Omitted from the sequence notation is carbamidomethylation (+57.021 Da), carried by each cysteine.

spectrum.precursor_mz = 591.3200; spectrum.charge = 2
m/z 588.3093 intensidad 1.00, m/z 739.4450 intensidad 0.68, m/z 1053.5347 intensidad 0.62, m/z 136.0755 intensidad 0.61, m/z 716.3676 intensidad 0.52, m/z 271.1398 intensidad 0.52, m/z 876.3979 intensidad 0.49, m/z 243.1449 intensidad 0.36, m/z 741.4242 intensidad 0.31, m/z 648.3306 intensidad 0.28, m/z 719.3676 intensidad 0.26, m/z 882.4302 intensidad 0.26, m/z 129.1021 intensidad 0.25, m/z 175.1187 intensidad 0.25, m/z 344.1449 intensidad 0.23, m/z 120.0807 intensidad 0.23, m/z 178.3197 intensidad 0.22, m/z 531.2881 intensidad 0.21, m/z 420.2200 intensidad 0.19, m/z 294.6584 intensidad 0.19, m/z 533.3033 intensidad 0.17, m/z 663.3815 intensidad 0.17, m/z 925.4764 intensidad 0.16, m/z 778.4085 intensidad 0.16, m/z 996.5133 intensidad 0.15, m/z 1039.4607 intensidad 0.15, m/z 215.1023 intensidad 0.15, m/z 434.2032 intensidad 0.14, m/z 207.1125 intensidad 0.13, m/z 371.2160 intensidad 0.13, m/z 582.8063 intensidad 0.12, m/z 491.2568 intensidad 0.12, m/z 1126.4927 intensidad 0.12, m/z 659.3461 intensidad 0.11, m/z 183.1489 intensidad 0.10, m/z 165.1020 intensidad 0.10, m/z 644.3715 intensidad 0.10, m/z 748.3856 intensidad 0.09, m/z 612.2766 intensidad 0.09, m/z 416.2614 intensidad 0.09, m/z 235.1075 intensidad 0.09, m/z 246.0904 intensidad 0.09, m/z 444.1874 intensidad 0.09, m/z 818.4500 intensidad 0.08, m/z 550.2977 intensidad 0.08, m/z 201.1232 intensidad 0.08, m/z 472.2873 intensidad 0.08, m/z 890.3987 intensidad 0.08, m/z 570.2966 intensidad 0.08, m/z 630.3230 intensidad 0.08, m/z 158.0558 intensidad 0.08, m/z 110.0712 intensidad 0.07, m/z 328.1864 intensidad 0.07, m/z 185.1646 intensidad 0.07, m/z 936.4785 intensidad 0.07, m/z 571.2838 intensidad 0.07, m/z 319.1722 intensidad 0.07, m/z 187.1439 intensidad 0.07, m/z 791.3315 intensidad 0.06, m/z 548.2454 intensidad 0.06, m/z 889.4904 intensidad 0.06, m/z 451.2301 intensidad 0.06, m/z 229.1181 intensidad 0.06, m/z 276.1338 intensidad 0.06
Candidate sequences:
* KGAFDLVFER [secure, 99%]
Chemical formula: C55H84N14O15 | Theoretical neutral mass: 1180.6241 Da | Cleavages seen: 8 of 9 | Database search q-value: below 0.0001 | Measured neutral mass: 1180.625 Da | Order not shown by the fragments: F8-E9
Ions assigned: 120.08 = F immonium, 175.12 = y1, 434.20 = y3-NH3, 451.23 = y3, 550.30 = y4, 582.81 = prec-NH3++, 663.38 = y5, 778.41 = y6, 925.48 = y7, 996.51 = y8, 1053.53 = y9

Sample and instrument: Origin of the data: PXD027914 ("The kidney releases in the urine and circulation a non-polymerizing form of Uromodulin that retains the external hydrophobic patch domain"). Conditions of this sample: organism: Homo sapiens; method: Orbitrap Fusion Lumos, trypsin digest, EThcD. Proteolysis: trypsin. For these spectra the fragmentation method was HCD.